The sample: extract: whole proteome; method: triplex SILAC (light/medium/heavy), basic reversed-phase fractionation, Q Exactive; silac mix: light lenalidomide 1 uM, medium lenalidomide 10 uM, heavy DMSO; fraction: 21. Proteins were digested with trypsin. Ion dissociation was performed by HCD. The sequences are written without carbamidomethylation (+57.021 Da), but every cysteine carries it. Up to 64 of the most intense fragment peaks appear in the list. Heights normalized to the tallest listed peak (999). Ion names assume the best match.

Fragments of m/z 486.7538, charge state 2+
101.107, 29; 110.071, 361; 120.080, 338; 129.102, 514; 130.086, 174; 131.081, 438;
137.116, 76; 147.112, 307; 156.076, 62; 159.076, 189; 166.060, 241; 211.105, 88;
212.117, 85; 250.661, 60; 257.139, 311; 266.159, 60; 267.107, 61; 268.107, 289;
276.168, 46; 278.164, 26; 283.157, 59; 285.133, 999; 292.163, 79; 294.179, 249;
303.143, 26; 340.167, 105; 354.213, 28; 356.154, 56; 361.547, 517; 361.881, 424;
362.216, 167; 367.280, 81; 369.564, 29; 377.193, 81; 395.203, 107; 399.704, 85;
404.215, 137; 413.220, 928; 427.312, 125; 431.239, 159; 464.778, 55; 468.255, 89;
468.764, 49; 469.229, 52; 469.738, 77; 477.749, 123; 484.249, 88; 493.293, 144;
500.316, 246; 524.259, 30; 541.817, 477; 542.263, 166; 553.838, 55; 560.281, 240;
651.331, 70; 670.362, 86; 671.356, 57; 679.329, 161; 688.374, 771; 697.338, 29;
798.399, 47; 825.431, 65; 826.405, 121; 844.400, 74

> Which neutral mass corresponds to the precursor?
971.493 Da, which is the difference m/z − 1.00728 multiplied by 2.

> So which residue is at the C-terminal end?
K = lysine.

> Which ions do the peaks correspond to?
y1 (147.112), y2 (294.179), y3 (431.239), y4 (560.281), y5 (688.374), y6 (825.431), y6 2+ (413.220), b2 (285.133), b5 (679.329), b5 2+ (340.167), y1-H2O (129.102), y1-NH3 (130.086), y2-H2O (276.168), y5-H2O (670.362), y6-H2O 2+ (404.215), b4-H2O (524.259), a2 (257.139), a5 (651.331), precursor-H2O 2+ (477.749), HK internal (266.159), EH internal (267.107), HKE-H2O internal (377.193), HKE internal (395.203), immonium K (101.107), immonium H (110.071), immonium F (120.080)

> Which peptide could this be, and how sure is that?
FHKEHFK - very strong, 99%

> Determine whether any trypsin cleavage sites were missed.
The number of missed sites is 1: after K3.

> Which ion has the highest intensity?
You are looking at b2 at m/z 285.133, which corresponds to the first 2 residues (FH), charge 1+.

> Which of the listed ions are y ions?
y1, y2, y3, y4, y5 and y6.